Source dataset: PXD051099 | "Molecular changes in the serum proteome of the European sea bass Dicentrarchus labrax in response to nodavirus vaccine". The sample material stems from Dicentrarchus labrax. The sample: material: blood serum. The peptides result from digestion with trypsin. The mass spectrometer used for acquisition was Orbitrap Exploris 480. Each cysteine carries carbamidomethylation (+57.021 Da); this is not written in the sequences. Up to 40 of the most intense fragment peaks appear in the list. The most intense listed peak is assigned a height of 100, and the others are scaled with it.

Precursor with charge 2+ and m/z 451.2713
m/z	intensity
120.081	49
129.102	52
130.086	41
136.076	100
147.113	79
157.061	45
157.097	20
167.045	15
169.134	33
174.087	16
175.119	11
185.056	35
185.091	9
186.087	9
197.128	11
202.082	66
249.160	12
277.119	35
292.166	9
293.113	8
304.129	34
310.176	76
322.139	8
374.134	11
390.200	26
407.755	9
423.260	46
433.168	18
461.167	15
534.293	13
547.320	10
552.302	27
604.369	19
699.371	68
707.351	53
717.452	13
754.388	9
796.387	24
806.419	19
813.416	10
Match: SPLSVSIAK (prob. 99%)
PTMs: none; Molecular formula: C40H72N10O13; Calculated monoisotopic mass: 900.5280 Da; Mass error: +0.0 ppm; Explained intensity: 21%; Backbone bonds with an ion: 4 of 8; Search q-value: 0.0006; Protein: Cystatin kininogen-type domain-containing protein (kng1, A0A8P4KQN8); Position in protein: 241-249; Organism: Dicentrarchus labrax; Neutral mass: 900.528 Da
Ions assigned: 147.113 [y1], 129.102 [y1-H2O], 130.086 [y1-NH3], 157.097 [a2], 604.369 [y6], 717.452 [y7], 185.091 [b2], 407.755 [y8^2+]
Probably co-isolated: SNFELYK, 2+, precursor 450.73. Ions: 202.082 [b2], 310.176 [y2], 423.260 [y3], 552.302 [y4], 699.371 [y5], 813.416 [y6]